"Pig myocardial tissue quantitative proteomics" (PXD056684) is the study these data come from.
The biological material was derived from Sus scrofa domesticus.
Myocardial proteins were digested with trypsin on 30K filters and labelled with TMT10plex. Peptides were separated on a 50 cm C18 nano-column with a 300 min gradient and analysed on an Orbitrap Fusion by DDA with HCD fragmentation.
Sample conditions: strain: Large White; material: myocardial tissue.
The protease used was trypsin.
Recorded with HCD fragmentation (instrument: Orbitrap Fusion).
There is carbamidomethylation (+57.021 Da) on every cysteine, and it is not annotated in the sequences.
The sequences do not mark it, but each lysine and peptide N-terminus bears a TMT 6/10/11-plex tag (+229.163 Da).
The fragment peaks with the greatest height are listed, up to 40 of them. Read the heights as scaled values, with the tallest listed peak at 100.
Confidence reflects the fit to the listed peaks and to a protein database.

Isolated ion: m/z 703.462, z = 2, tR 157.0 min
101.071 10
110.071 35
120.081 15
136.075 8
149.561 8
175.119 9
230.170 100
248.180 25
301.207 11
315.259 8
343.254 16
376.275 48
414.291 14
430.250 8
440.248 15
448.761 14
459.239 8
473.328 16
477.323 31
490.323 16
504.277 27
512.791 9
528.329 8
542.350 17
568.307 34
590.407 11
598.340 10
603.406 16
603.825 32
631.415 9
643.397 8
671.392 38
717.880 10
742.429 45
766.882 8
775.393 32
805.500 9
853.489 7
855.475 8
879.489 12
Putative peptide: LFLVQTVK (firm, 98%)
Mods: only the fixed ones
Elemental formula: C62[13C]8H118N12[15N]2O15
Intensity explained: 30%
Cleavages seen: 4 of 7
Protein: Latexin (LXN, A0A8D1I9F1)
Protein positions: 31-38
Taxon: Sus scrofa
Residues the ladder does not order: V4-V7
Peak identities: y1 = 376.28, b1 = 343.25, b2 = 490.32, b3 = 603.41, a1 = 315.26, imm(Q) = 101.07, imm(F) = 120.08, whole tag = 230.17